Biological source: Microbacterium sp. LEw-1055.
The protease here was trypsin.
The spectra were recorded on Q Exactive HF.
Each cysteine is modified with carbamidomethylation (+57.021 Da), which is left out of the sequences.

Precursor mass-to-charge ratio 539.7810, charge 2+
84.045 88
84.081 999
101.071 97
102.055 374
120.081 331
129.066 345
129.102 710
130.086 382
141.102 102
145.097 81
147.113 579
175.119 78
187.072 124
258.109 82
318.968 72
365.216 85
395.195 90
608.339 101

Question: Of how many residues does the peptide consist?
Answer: Number of residues: 10.

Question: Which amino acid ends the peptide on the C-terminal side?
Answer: Lysine, symbol K.

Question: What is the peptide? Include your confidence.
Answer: {"AGENVKDAFK": "confident"}

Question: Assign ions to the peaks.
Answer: 84.045 [immonium E-H2O]; 84.081 [immonium K-NH3]; 101.071 [a2]; 102.055 [immonium E]; 120.081 [immonium F]; 129.066 [b2]; 129.102 [y1-H2O]; 130.086 [y1-NH3]; 147.113 [y1]; 187.072 [int GE]; 258.109 [b3]; 365.216 [y3]; 608.339 [y5]

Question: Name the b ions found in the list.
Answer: b2 and b3.

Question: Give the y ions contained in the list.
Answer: y1, y3 and y5.

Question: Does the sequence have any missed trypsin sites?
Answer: n = 1; after K6.

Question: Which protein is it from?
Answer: CsbD-like protein (NS220_16235, A0A147F445, Microbacterium testaceum), residues 47 to 56; it is shared, with other genes numbering 2.